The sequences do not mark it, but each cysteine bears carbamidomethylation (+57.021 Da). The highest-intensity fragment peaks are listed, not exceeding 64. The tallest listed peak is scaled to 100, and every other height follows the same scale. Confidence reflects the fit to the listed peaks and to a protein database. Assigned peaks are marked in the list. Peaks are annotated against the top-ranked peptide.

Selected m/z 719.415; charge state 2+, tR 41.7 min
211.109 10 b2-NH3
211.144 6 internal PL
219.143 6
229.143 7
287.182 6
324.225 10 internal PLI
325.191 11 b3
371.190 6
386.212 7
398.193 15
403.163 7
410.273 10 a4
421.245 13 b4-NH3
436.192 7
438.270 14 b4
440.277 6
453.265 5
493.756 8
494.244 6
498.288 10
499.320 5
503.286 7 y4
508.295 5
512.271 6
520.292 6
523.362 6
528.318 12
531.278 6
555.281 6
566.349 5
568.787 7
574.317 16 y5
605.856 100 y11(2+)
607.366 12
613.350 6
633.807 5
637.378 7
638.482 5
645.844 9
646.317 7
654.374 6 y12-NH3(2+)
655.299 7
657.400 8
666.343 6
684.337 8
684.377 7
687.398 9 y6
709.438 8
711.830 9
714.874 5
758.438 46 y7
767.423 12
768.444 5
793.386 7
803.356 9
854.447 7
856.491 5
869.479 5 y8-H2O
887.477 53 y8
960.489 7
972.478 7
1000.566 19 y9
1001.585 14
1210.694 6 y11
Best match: LNPLIEAIAINEK [0.99]
PTMs: none
Bonds covered: 8 of 12
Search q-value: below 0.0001
Order not shown by the fragments: L1-N2, I10-K13

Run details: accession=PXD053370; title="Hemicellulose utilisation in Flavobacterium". The sample under study is from Flavobacterium sp. F52. Sample conditions: strain: DSM2064 (UW101); material: whole cells; medium: minimal A medium with xyloglucan. Proteins were cut into peptides with trypsin. The spectra were recorded on Orbitrap Fusion.